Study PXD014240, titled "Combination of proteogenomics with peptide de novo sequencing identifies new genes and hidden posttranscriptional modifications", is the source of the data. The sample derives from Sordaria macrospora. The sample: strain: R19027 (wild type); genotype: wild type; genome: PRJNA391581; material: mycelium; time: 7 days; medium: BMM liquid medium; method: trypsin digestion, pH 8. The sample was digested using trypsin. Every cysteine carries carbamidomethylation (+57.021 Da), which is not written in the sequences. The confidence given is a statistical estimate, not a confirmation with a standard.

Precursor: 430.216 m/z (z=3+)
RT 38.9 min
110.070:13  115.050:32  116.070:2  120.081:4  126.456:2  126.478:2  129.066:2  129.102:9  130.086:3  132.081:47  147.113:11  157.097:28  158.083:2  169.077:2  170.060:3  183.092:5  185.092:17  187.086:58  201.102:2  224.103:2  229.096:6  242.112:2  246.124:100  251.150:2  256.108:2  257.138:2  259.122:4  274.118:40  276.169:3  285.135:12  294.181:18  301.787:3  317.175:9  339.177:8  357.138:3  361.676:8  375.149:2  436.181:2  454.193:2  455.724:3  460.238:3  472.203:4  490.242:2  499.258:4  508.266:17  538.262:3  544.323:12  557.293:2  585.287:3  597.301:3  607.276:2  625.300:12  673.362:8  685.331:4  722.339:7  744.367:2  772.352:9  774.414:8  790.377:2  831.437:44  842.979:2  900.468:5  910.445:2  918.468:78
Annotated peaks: 110.070 [immonium H]; 120.081 [immonium F]; 129.102 [y1-H2O]; 130.086 [y1-NH3]; 147.113 [y1]; 157.097 [int PS-CO]; 185.092 [int PS]; 224.103 [int PSG-H2O]; 242.112 [int PSG]; 246.124 [a2]; 251.150 [int IH]; 256.108 [b2-H2O]; 257.138 [int HF-CO]; 274.118 [b2]; 276.169 [y2-H2O]; 285.135 [int HF]; 294.181 [y2]; 339.177 [y9+++]; 375.149 [int SGTE]; 472.203 [int PSGTE]; 499.258 [y9-H2O++]; 508.266 [y9++]; 544.323 [y4]; 585.287 [int PSGTEI]; 673.362 [y5]; 774.414 [y6]; 831.437 [y7]; 918.468 [y8]
Rank 1: SWPSGTEIHFK 0.98
Elemental formula: C60H85N15O17
Calculated mass: 1287.6248 Da
Intensity explained: 64%
Bonds covered: 8 of 10
Protein: Amine oxidase (SMACR_08598, A0A8S8ZVK4)
Location: 60-70
Neutral mass: 1287.626 Da